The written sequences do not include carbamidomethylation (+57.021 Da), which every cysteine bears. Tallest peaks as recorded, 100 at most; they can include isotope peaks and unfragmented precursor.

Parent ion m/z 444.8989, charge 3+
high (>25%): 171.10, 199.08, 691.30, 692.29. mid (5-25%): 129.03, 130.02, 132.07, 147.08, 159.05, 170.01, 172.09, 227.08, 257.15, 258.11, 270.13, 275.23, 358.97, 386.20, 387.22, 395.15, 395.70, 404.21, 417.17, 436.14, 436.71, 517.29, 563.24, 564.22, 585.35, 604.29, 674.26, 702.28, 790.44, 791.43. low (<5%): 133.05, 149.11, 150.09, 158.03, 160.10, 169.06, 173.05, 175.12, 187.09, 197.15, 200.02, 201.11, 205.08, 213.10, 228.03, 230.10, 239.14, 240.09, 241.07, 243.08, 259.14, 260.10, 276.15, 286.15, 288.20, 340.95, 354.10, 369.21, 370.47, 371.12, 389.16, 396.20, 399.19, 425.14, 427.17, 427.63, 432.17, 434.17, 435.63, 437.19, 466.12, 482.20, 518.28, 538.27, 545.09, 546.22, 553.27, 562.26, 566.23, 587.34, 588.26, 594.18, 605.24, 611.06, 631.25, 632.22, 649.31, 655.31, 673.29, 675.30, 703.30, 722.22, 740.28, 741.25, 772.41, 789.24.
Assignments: y1-H2O 129.03 | y1 147.08 | b2 159.05 | y2-NH3 258.11 | y2 275.23 | y3-H2O 386.20 | y3 404.21 | y6 691.30 | y6+i 692.29
Peptide: ASEPKEVMGEKK, probability 0.90
Modified residues: none
Calculated monoisotopic mass: 1331.6755 Da
Precursor mass error: -0.5 ppm
Bonds covered: 5 of 11
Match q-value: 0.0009
Protein match: Mitochondrial inner membrane m-AAA protease component AFG3L2 (AFG3L2, Q9Y4W6)
Protein's organism: Homo sapiens
Order taken from the database: A1-S2, E3-E6, V7-G9

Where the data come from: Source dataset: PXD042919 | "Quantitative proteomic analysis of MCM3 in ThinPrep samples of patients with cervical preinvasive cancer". Organism: Homo sapiens. The sample: material: cervical cytology cells (ThinPrep liquid-based sample); method: Orbitrap Fusion Lumos, DDA. The protein sample was treated with trypsin for digestion. Expect fragment mass errors of up to 0.5 m/z.